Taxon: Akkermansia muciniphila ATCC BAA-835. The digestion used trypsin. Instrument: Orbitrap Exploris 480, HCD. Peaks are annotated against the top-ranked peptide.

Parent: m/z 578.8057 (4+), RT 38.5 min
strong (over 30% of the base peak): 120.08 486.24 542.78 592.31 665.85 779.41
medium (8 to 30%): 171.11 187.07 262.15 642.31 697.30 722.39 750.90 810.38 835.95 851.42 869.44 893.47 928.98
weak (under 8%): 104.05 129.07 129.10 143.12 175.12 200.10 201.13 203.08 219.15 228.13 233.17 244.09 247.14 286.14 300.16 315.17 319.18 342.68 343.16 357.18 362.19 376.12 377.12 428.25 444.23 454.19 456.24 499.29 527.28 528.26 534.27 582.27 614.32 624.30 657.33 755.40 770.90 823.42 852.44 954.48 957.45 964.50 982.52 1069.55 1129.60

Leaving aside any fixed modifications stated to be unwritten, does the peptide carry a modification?
The answer is no.

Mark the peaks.
120.08 is imm F; 143.12 is a2; 171.11 is b2; 175.12 is y1; 187.07 is GE internal; 219.15 is FV-CO internal; 228.13 is GVA internal; 244.09 is GEG internal; 247.14 is FV internal; 262.15 is y2; 286.14 is EGV internal; 300.16 is b3; 342.68 is y5^2; 343.16 is GEGV internal; 357.18 is b4; 362.19 is y9^3; 428.25 is a5; 444.23 is y11^3; 456.24 is b5; 486.24 is y8^2; 499.29 is a6; 527.28 is b6; 528.26 is y4; 534.27 is y9-NH3^2; 542.78 is y9^2; 592.31 is y10^2; 614.32 is a7; 624.30 is b7-H2O; 642.31 is b7; 657.33 is y11-NH3^2; 665.85 is y11^2; 722.39 is y12^2; 750.90 is y13^2; 755.40 is b8; 770.90 is y14-NH3^2; 779.41 is y14^2; 835.95 is y15^2; 851.42 is b10-H2O; 869.44 is b10; 893.47 is y16^2; 928.98 is y17^2; 982.52 is b11; 1069.55 is b21^2; 1129.60 is b12

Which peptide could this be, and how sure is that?
LGEGVADLGGLFVLGTERHESR
Probability: 0.99

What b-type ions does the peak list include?
b2, b3, b4, b5, b6, b7, b8, b10, b11, b12 and b21.

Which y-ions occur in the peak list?
y1, y2, y4, y5, y8, y9, y10, y11, y12, y13, y14, y15, y16 and y17.

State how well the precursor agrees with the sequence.
Theoretical m/z = 578.8053, thus error = +0.7 ppm.